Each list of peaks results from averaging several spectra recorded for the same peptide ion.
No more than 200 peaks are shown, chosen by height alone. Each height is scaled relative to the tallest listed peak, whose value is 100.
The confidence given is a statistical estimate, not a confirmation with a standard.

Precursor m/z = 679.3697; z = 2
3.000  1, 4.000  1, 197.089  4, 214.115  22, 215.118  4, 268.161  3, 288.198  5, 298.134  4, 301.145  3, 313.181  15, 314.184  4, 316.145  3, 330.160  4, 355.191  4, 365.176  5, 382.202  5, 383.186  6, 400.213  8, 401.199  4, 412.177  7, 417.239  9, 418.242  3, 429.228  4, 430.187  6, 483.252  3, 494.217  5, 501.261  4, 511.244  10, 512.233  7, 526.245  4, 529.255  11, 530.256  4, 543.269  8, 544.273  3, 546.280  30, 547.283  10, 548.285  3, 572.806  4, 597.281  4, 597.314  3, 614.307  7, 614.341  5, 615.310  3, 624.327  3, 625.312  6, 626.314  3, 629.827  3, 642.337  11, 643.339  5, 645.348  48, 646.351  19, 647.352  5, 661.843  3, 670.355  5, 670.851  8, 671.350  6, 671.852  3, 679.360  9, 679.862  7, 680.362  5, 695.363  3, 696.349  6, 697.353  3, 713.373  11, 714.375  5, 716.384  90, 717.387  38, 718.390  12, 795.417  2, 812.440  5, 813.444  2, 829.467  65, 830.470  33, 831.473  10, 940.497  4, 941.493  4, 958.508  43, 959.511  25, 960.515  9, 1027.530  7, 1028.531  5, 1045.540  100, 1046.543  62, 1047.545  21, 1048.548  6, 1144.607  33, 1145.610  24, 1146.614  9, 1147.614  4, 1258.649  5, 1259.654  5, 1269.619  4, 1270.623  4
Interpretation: VNVSELAVEELR (firm)
Chemical formula: C58H100N16O21; Calculated monoisotopic mass: 1356.7249 Da; Backbone bonds with an ion: 10 of 11; Protein: Sucrose synthase 2 (SUS1, P49036); Location: 105-116; Residues the ladder does not order: L11-R12
Identified fragments:
197.089 → b2-NH3
214.115 → b2
215.118 → b2 13C
288.198 → y2
298.134 → internal VSE-H2O
301.145 → internal NVS
313.181 → b3
314.184 → b3 13C
316.145 → internal VSE
330.160 → internal SEL
382.202 → b4-H2O
383.186 → b4-NH3
400.213 → b4
401.199 → internal SELA
417.239 → y3
418.242 → y3 13C
429.228 → internal VSEL
430.187 → internal NVSE
501.261 → a5
511.244 → b5-H2O
512.233 → b5-NH3
529.255 → b5
530.256 → b5 13C
546.280 → y4
547.283 → y4 13C
548.285 → y4 13C2
572.806 → y10²⁺
614.341 → a6
624.327 → b6-H2O
625.312 → b6-NH3
626.314 → b6-NH3 13C
629.827 → y11²⁺
642.337 → b6
643.339 → b6 13C
645.348 → y5
646.351 → y5 13C
647.352 → y5 13C2
670.355 → precursor-H2O²⁺
670.851 → precursor-NH3²⁺
671.350 → precursor-NH3²⁺ 13C
671.852 → precursor-NH3²⁺ 13C2
679.360 → precursor²⁺
679.862 → precursor²⁺ 13C
680.362 → precursor²⁺ 13C2
695.363 → b7-H2O
696.349 → b7-NH3
697.353 → b7-NH3 13C
713.373 → b7
714.375 → b7 13C
716.384 → y6
717.387 → y6 13C
718.390 → y6 13C2
795.417 → b8-NH3
812.440 → b8
813.444 → b8 13C
829.467 → y7
830.470 → y7 13C
831.473 → y7 13C2
940.497 → y8-H2O
941.493 → y8-H2O 13C
958.508 → y8
959.511 → y8 13C
960.515 → y8 13C2
1027.530 → y9-H2O
1028.531 → y9-H2O 13C
1045.540 → y9
1046.543 → y9 13C
1047.545 → y9 13C2
1048.548 → y9 13C3
1144.607 → y10
1145.610 → y10 13C
1146.614 → y10 13C2
1147.614 → y10 13C3
1258.649 → y11
1259.654 → y11 13C

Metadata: Species of origin: Zea mays. Fragmentation technique: CID.